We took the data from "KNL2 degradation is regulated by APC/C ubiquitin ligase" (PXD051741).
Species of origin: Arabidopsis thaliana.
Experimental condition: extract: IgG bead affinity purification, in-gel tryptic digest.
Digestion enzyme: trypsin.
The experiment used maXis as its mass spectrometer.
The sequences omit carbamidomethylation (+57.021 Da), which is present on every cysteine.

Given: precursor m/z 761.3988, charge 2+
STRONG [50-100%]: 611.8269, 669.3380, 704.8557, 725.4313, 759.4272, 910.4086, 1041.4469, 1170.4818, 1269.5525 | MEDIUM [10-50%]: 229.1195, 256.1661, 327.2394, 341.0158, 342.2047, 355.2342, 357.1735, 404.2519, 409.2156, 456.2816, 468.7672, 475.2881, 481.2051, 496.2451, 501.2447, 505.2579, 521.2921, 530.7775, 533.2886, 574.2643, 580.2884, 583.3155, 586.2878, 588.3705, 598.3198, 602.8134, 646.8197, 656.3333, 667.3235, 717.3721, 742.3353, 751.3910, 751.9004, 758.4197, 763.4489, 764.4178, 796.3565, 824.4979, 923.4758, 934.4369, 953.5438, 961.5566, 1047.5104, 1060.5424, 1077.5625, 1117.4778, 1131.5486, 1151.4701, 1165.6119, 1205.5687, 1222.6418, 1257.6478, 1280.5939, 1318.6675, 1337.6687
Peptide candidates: {"IADGPDEVHLGTIGK": "very strong, 99%"}
Calculated monoisotopic mass: 1520.7835 Da
Matched intensity: 37%
Observed mass: 1520.783 Da
Residues the ladder does not order: P5-D6, G11-T12, G14-K15
Identified fragments: 357.1735 b_4, 468.7672 y_9-NH3++, 475.2881 y_5, 481.2051 internal DEVH, 583.3155 y_11++, 588.3705 y_6, 602.8134 y_12-H2O++, 611.8269 y_12++, 669.3380 y_13++, 704.8557 y_14++, 725.4313 y_7, 824.4979 y_8, 934.4369 b_9, 953.5438 y_9, 1047.5104 b_10, 1165.6119 y_11, 1205.5687 b_12, 1222.6418 y_12, 1318.6675 b_13, 1337.6687 y_13